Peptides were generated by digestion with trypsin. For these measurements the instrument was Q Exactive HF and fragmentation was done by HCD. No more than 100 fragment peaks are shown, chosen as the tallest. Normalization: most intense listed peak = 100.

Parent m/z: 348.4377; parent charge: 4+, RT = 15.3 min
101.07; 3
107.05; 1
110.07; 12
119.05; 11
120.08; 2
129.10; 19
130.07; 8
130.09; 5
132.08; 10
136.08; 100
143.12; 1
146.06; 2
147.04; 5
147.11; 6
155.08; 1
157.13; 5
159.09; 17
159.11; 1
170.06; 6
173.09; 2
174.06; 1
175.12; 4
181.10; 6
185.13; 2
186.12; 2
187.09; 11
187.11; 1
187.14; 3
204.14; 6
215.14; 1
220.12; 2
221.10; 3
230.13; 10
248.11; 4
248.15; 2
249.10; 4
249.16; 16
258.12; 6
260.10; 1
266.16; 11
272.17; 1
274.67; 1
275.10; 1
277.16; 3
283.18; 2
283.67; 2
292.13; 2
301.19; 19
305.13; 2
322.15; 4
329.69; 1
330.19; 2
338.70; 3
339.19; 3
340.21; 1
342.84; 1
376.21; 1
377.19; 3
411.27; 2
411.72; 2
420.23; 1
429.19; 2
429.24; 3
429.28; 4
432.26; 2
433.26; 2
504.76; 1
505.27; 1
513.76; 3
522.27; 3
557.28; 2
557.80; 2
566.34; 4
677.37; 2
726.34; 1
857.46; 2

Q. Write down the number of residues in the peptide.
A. Residues: 11.

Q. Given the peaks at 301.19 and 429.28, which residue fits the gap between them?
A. The gap is 128.09, which matches lysine (K), residue mass 128.09.

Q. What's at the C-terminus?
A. Lysine [K].

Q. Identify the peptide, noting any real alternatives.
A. {"YIAWYQHKPGK": "very strong, 99%"}

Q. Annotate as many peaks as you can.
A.
  101.07 imm(Q)
  110.07 imm(H)
  129.10 y1-H2O
  130.09 y1-NH3
  136.08 imm(Y)
  147.11 y1
  155.08 int. PG
  157.13 int. IA-CO
  159.09 imm(W)
  185.13 int. IA
  186.12 y2-H2O
  187.11 y2-NH3
  204.14 y2
  230.13 int. AW-CO
  249.16 a2
  258.12 int. AW
  266.16 int. HK
  277.16 b2
  283.18 y3-H2O
  283.67 y5++
  292.13 int. YQ
  301.19 y3
  339.19 y6-NH3++
  411.27 y4-H2O
  429.19 int. YQH
  429.24 y7++
  429.28 y4
  513.76 y8-NH3++
  522.27 y8++
  557.28 int. YQHK
  557.80 y9++
  566.34 y5
  677.37 y6-NH3
  857.46 y7

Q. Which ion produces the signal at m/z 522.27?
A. m/z 522.27, ion y8++, the last 8 residues (WYQHKPGK), charge 2+.

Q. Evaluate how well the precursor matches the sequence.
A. By calculation the m/z is 348.4371, which means an error of +1.7 ppm.

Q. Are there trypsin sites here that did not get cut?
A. Zero.

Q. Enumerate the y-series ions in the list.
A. y1, y2, y3, y4, y5, y7, y8 and y9.